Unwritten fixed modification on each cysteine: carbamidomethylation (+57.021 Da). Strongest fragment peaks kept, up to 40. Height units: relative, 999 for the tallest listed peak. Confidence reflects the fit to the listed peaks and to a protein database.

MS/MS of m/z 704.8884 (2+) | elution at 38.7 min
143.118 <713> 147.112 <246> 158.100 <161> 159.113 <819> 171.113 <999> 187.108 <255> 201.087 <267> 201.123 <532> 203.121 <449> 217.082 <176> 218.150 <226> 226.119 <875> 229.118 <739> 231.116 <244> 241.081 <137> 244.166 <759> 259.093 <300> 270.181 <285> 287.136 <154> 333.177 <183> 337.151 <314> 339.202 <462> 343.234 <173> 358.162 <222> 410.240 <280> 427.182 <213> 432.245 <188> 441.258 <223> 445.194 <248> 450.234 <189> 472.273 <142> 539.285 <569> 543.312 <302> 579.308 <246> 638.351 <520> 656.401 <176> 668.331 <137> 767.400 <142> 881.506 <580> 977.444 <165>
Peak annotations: 143.118 = a2, 147.112 = y1, 171.113 = b2, 244.166 = y2, 270.181 = b3, 339.202 = internal-PQI, 343.234 = y3, 358.162 = internal-VEE, 410.240 = internal-PQIA, 441.258 = y8++, 472.273 = y4, 539.285 = internal-PQIAE, 543.312 = y5, 638.351 = internal-PQIAEV, 656.401 = y6, 881.506 = y8
Interpretation: AVVEEPQIAEVPK
Match probability: 99%
Modified residues: none
Chemical formula: C63H105N15O21
Theoretical neutral mass: 1407.7609 Da
Share of listed intensity explained: 47%
Bond coverage: 9 of 12
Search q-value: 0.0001
Protein's organism: Madurella mycetomatis
Measured neutral mass: 1407.762 Da
Residues the ladder does not order: A1-V2, P6-Q7

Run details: Source organism: Madurella mycetomatis. Sample details: strain: MM55; material: mycelia; treatment: iron limitation; time: 7 days; medium: iron-deplete yeast nitrogen base with glucose and glutamine, pH 6.5; extract: SDS lysate, FASP tryptic digest. The sample was digested using trypsin. Fragmentation by HCD; spectra measured on Q Exactive.